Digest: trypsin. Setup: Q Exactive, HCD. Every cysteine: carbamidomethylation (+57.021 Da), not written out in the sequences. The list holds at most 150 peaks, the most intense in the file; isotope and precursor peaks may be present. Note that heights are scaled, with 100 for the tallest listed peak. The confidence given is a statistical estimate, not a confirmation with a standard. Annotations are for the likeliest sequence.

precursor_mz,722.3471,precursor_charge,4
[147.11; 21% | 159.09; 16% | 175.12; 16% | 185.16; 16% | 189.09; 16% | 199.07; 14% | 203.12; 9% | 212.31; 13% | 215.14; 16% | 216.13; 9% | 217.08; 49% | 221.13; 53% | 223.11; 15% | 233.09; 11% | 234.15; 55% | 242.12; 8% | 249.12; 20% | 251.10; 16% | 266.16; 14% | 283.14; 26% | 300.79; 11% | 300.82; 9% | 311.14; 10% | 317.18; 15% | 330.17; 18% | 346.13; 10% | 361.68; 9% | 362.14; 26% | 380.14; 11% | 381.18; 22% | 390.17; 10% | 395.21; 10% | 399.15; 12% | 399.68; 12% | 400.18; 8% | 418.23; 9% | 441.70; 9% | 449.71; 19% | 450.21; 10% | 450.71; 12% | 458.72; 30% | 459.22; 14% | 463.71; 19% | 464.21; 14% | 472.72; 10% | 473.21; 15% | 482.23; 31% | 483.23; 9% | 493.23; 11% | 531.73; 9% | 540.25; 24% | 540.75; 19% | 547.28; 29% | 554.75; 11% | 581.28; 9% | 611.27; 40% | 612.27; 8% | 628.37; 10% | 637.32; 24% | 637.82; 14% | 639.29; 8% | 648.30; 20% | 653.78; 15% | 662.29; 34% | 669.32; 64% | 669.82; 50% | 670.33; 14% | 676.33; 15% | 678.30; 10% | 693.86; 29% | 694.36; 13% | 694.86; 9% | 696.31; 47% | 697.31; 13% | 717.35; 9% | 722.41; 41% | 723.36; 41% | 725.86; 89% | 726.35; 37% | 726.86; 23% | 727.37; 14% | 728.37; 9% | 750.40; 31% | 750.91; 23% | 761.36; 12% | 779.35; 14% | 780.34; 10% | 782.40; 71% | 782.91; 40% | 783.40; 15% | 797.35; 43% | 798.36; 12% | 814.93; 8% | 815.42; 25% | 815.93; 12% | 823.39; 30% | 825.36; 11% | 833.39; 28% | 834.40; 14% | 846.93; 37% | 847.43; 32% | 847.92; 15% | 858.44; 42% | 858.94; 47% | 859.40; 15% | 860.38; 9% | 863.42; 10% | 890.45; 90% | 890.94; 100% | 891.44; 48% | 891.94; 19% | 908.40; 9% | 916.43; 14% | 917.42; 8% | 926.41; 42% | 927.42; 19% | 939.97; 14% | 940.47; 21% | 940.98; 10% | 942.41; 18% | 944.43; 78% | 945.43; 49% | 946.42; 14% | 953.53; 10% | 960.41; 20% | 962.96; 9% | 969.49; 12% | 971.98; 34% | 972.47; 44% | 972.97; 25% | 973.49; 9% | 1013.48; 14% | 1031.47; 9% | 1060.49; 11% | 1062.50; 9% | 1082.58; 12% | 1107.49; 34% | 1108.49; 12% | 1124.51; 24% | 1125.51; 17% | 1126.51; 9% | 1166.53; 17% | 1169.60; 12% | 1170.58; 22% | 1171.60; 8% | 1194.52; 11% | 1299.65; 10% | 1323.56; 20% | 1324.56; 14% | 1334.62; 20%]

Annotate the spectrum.
y1+ +K (147.11); y2+ +S (234.15); y3+ +M[Oxidation] (381.18); y4+ +T (482.23); y5+ +E (611.27); y7+ +VD (825.36); y8+ +T (926.41); y8++ (463.71); y10+ +PT (1124.51); y12++ +GR (669.32); y13++ +L (725.86); y14++ +I (782.40); y15++ +E (846.93); y16++ +S (890.45); y17++ +Y (971.98); b2+ +HK (266.16); b3+ +E (395.21); b4+ +W (581.28); b5+ +D (696.31); b6+ +T (797.35); b7+ +F (944.43); b7++ (472.72); b8+ +Y (1107.49); b9+ +S (1194.52); b10+ +E (1323.56); b10++ (662.29); y2-H2O+ (216.13); y3-CH4SO+ (317.18); y4-CH4SO+ (418.23); y4-H2O+ (464.21); y8-H2O+ (908.40); y12-CH4SO++ (637.32); y13-CH4SO++ (693.86); y13-NH3++ (717.35); y14-CH4SO++ (750.40); y15-CH4SO++ (814.93); y16-CH4SO++ (858.44); y17-CH4SO++ (939.97); y17-H2O++ (962.96); b5-H2O+ (678.30); b6-H2O+ (779.35); b6-H2O++ (390.17); b10-NH3++ (653.78); b16-NH3++ (972.47); a7+ (916.43); internal-DT-CO (189.09); internal-DT-H2O (199.07); internal-DT (217.08); internal-TF-CO (221.13); internal-YS-CO (223.11); internal-YS-H2O (233.09); internal-TF (249.12); internal-YS (251.10); internal-FY-CO (283.14); internal-FY (311.14); internal-SEI (330.17); internal-YSE-H2O (362.14); internal-YSE (380.14); internal-YSEI (493.23); immonium W (159.09); y4+ isotope (483.23); y5+ isotope (612.27); y12-CH4SO++ isotope (637.82); y12++ isotope (669.82); y13-CH4SO++ isotope (694.36); y13-CH4SO++ 2nd isotope (694.86); b5+ isotope (697.31); y14-CH4SO++ isotope (750.91); y14++ isotope (782.91); y14++ 2nd isotope (783.40); b6+ isotope (798.36); y15++ isotope (847.43); y16-CH4SO++ isotope (858.94); y16++ isotope (890.94); y16++ 2nd isotope (891.44); y16++ 3rd isotope (891.94); y8+ isotope (927.42); y17-CH4SO++ isotope (940.47); y17-CH4SO++ 2nd isotope (940.98); b7+ isotope (945.43); b7+ 2nd isotope (946.42); b16-NH3++ isotope (972.97); b8+ isotope (1108.49); y10+ isotope (1125.51); y10+ 2nd isotope (1126.51); b10+ isotope (1324.56)

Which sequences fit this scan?
HKEWDTFYSEILGRPTTVDETM[Oxidation]SK
Posterior probability: 0.99
Other candidates: none
Further peaks fit a co-eluting peptide: GHPDLQGQPADDIFESIGDR [z=3] - y1+ (175.12); y6+ (676.33); y7+ (823.39); b8+ (833.39); y10+ (1166.53); y12+ (1334.62)